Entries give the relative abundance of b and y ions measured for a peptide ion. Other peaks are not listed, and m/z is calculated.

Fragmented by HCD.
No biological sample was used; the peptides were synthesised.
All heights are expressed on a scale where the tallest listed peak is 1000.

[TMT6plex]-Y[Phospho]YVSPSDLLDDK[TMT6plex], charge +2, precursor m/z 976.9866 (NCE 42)
376.276 | 1000 (y1); 473.200 | 970 (b1); 474.266 | 20 (y6²⁺)
491.303 | 510 (y2); 606.330 | 210 (y3); 636.263 | 660 (b2)
719.414 | 120 (y4); 735.332 | 340 (b3); 822.364 | 150 (b4)
832.498 | 150 (y5); 947.525 | 30 (y6); 1006.448 | 10 (b6)
1034.557 | 30 (y7); 1121.475 | 120 (b7); 1131.609 | 130 (y8)
1218.641 | 70 (y9); 1234.559 | 20 (b8); 1317.710 | 20 (y10)
1462.670 | 20 (b10); 1480.773 | 10 (y11); 1577.697 | 10 (b11)

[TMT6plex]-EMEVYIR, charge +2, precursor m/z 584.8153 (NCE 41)
175.119 | 980 (y1); 288.203 | 90 (y2); 359.213 | 300 (b1)
451.266 | 90 (y3); 490.253 | 220 (b2); 550.335 | 260 (y4)
619.296 | 1000 (b3); 679.377 | 60 (y5); 718.364 | 680 (b4)
810.418 | 210 (y6); 881.428 | 200 (b5)

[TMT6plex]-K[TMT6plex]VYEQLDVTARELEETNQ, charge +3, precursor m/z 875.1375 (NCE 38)
147.076 | 410 (y1); 261.119 | 180 (y2); 294.218 | 220 (b1²⁺)
343.752 | 250 (b2²⁺); 362.167 | 40 (y3); 425.284 | 270 (b3²⁺)
489.805 | 640 (b4²⁺); 553.834 | 730 (b5²⁺); 587.428 | 230 (b1)
610.376 | 230 (b6²⁺); 667.890 | 1000 (b7²⁺); 686.497 | 90 (b2)
717.424 | 170 (b8²⁺); 767.948 | 110 (b9²⁺); 803.466 | 50 (b10²⁺)
849.560 | 50 (b3); 881.517 | 30 (b11²⁺); 946.038 | 60 (b12²⁺)
978.602 | 110 (b4); 1002.580 | 40 (b13²⁺); 1018.480 | 30 (y8)
1067.101 | 120 (b14²⁺); 1089.517 | 50 (y9); 1106.661 | 60 (b5)
1131.623 | 160 (b15²⁺); 1182.147 | 40 (b16²⁺); 1190.565 | 90 (y10)
1219.745 | 30 (b6); 1239.168 | 60 (b17²⁺); 1289.633 | 110 (y11)
1334.772 | 80 (b7); 1404.660 | 80 (y12); 1433.840 | 20 (b8)
1517.744 | 30 (y13)

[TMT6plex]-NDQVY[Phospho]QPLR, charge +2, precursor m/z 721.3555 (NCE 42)
175.119 | 1000 (y1); 288.203 | 60 (y2); 344.213 | 260 (b1)
385.256 | 400 (y3); 459.240 | 800 (b2); 513.314 | 70 (y4)
587.299 | 580 (b3); 686.367 | 640 (b4); 756.344 | 90 (y5)
855.412 | 60 (y6); 929.397 | 220 (b5); 983.471 | 60 (y7)
1057.455 | 150 (b6); 1098.498 | 60 (y8)

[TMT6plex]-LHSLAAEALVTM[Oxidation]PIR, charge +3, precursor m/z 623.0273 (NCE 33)
175.119 | 70 (y1); 240.660 | 70 (b2²⁺); 284.176 | 310 (b3²⁺)
317.173 | 30 (y5²⁺); 340.718 | 420 (b4²⁺); 343.254 | 40 (b1)
366.707 | 20 (y6²⁺); 376.237 | 1000 (b5²⁺); 385.256 | 210 (y3)
411.755 | 550 (b6²⁺); 423.249 | 10 (y7²⁺); 476.277 | 990 (b7²⁺)
480.313 | 130 (b2); 511.795 | 1000 (b8²⁺); 532.291 | 110 (y4)
567.345 | 210 (b3); 568.337 | 120 (b9²⁺); 617.871 | 10 (b10²⁺)
633.339 | 440 (y5); 680.429 | 150 (b4); 732.407 | 340 (y6)
751.466 | 190 (b5); 822.503 | 90 (b6); 845.491 | 180 (y7)
916.528 | 130 (y8); 951.546 | 80 (b7); 1022.583 | 90 (b8)
1045.571 | 70 (y9); 1116.608 | 40 (y10); 1135.667 | 30 (b9)
1187.645 | 20 (y11)

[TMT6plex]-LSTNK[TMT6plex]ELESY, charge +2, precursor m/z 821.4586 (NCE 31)
182.081 | 10 (y1); 269.113 | 30 (y2); 343.254 | 180 (b1)
430.286 | 70 (b2); 501.821 | 70 (b5²⁺); 531.334 | 40 (b3)
566.342 | 410 (b6²⁺); 622.884 | 360 (b7²⁺); 645.377 | 50 (b4)
687.406 | 1000 (b8²⁺); 730.922 | 420 (b9²⁺); 997.540 | 50 (y6)
1002.635 | 10 (b5); 1111.583 | 50 (y7); 1131.677 | 30 (b6)
1212.631 | 70 (y8); 1244.761 | 10 (b7); 1299.663 | 250 (y9)
1373.804 | 10 (b8)

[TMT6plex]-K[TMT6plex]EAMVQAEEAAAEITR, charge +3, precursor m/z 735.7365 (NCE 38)
175.119 | 330 (y1); 276.167 | 70 (y2); 294.218 | 40 (b1²⁺)
358.739 | 410 (b2²⁺); 389.251 | 200 (y3); 394.258 | 610 (b3²⁺)
459.778 | 1000 (b4²⁺); 509.312 | 520 (b5²⁺); 573.341 | 760 (b6²⁺)
587.428 | 60 (b1); 589.330 | 150 (y5); 608.860 | 290 (b7²⁺)
660.367 | 220 (y6); 673.381 | 310 (b8²⁺); 716.471 | 60 (b2)
731.405 | 360 (y7); 737.902 | 300 (b9²⁺); 773.421 | 200 (b10²⁺)
787.508 | 110 (b3); 808.940 | 100 (b11²⁺); 844.458 | 50 (b12²⁺)
860.447 | 270 (y8); 908.979 | 20 (b13²⁺); 918.548 | 170 (b4)
989.490 | 190 (y9); 1016.045 | 30 (b15²⁺); 1017.617 | 100 (b5)
1060.527 | 300 (y10); 1145.675 | 40 (b6); 1188.585 | 150 (y11)
1287.654 | 70 (y12); 1418.694 | 30 (y13); 1489.732 | 20 (y14)

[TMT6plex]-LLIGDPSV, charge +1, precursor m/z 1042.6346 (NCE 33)
302.171 | 90 (y3); 343.254 | 320 (b1); 417.198 | 10 (y4)
456.338 | 450 (b2); 569.422 | 270 (b3); 626.444 | 110 (b4)
700.388 | 20 (y7); 741.471 | 1000 (b5); 925.556 | 20 (b7)